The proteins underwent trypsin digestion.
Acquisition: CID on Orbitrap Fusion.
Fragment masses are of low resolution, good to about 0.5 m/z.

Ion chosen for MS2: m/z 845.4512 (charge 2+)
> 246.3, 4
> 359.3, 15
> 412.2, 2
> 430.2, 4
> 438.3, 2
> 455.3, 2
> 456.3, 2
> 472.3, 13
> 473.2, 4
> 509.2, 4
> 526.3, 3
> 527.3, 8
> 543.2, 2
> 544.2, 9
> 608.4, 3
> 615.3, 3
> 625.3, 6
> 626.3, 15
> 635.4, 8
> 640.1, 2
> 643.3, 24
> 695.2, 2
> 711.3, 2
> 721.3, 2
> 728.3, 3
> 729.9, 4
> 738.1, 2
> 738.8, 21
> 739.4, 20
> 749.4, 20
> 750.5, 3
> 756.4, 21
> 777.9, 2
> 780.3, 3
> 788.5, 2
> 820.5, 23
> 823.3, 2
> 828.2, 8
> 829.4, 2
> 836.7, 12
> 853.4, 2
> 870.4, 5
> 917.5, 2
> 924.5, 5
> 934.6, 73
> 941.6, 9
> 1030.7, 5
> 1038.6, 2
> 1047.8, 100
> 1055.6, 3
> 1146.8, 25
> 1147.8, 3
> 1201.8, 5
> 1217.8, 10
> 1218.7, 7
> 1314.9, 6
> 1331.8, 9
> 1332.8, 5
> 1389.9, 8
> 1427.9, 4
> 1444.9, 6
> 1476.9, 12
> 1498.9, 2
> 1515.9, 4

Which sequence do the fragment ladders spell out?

The precursor sits at m/z 845.4512 with charge 2+, so the neutral mass is 1688.888 Da.

y fragments, read from the C-terminus, starting with one water and one proton (19.018):
y2 246.3: +227.3 = perhaps A + R, or L/I + N, or Q + V (order unknown)
y3 359.3: +113.0 = L/I
y4 472.3: +113.0 = L/I
y5 635.4: +163.1 = Y
y6 749.4: +114.0 = N
y7 820.5: +71.1 = A
y8 934.6: +114.1 = N
y9 1047.8: +113.2 = L/I
y10 1146.8: +99.0 = V
y11 1217.8: +71.0 = A
y13 1389.9: +172.1 = perhaps A + T, or D + G (order unknown)
y14 1476.9: +87.0 = S
Gap between the last y ion and the whole peptide (MH+): 213.0 = perhaps G + R, or N + V (order unknown)

b ladder, read from the N-terminal end, beginning with a proton (1.007):
b ion 544.2: +543.2 = perhaps K(+229.16) + W (order unknown)
b ion 643.3: +99.1 = V
b ion 756.4: +113.1 = L/I
b ion 870.4: +114.0 = N
b ion 941.6: +71.2 = A
b ion 1055.6: +114.0 = N
b ion 1331.8: +276.2 = perhaps E + F, or E + M(+15.99), or L/I + Y (order unknown)
b ion 1444.9: +113.1 = L/I
b ion 1515.9: +71.0 = A
End of the b ladder to MH+ - H2O: 156.0 = R

So far the sequence reads [gap 213.0]S[gap 172.1]AVLNANYLLAR, with masses in place of the unread parts. Read L as L or I.

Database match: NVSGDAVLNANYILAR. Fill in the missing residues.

213.0 Da is NV, whose residues add up to 213.111.
172.1 Da is GD, whose residues add up to 172.048.
Peptide mass: 1688.885 Da (calculated).

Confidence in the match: high
Fragment assignments: 246.3 y2; 359.3 y3; 455.3 b5-18; 472.3 y4; 526.3 b6-18; 527.3 b6-17; 544.2 b6; 615.3 a7; 625.3 b7-18; 626.3 b7-17; 635.4 y5; 643.3 b7; 749.4 y6; 750.5 y6 isotope; 756.4 b8; 820.5 y7; 836.7 parent-18^2+; 853.4 b9-17; 870.4 b9; 917.5 y8-17; 924.5 b10-17; 934.6 y8; 941.6 b10; 1030.7 y9-17; 1038.6 b11-17; 1047.8 y9; 1055.6 b11; 1146.8 y10; 1147.8 y10 isotope; 1201.8 b12-17; 1217.8 y11; 1331.8 b13; 1389.9 y13; 1427.9 b14-17; 1444.9 b14; 1476.9 y14; 1498.9 b15-17; 1515.9 b15